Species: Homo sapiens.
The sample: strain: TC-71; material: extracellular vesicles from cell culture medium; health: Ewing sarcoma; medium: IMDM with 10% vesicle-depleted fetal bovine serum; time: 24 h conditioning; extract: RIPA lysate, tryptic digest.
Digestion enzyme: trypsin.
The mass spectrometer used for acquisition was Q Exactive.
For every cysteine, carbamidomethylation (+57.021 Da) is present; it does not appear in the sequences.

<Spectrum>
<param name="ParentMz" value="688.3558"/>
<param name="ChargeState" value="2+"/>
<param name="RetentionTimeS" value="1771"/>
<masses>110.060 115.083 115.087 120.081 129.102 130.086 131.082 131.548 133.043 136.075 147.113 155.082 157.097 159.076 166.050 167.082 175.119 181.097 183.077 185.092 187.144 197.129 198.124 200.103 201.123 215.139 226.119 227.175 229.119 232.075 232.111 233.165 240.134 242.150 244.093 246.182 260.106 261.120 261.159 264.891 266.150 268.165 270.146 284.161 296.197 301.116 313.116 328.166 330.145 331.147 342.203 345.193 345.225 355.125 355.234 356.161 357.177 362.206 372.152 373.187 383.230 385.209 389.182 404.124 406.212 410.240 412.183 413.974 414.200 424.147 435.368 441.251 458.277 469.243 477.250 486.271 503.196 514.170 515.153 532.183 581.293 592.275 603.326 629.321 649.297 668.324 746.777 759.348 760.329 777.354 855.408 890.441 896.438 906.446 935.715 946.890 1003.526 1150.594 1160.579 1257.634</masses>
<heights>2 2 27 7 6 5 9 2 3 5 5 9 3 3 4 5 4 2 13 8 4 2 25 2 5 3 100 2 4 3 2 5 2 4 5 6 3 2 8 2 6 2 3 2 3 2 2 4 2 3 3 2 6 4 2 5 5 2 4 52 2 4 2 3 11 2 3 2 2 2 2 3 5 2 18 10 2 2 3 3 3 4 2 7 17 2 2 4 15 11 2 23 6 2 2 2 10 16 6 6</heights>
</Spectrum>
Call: (+26.02)-AQFILQGDACVK - 0.85; or something else - 0.15
Modified residues: an acetaldehyde adduct on the N-terminus
Precursor mass error: +0.3 ppm
Matched intensity: 63%
Backbone bonds with an ion: 10 of 11
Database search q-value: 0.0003
Species: Bos taurus
Ions assigned: 120.081 immonium F, 129.102 y1-18, 130.086 y1-17, 133.043 immonium C(cam), 147.113 y1, 198.124 a2, 226.119 b2, 227.175 IL internal, 232.075 AC internal, 232.111 CV-28 internal, 233.165 FI-28 internal, 242.150 LQ internal, 244.093 GDA internal, 246.182 y2, 260.106 CV internal, 261.159 FI internal, 301.116 QGD internal, 345.193 a3, 355.234 ILQ internal, 356.161 b3-17, 372.152 QGDA internal, 373.187 b3, 389.182 y7(2+), 404.124 GDAC internal, 406.212 y3, 414.200 LQGD internal, 458.277 a4, 469.243 b4-17, 477.250 y4, 486.271 b4, 592.275 y5, 649.297 y6, 759.348 y7-18, 760.329 y7-17, 777.354 y7, 890.441 y8, 1003.526 y9, 1150.594 y10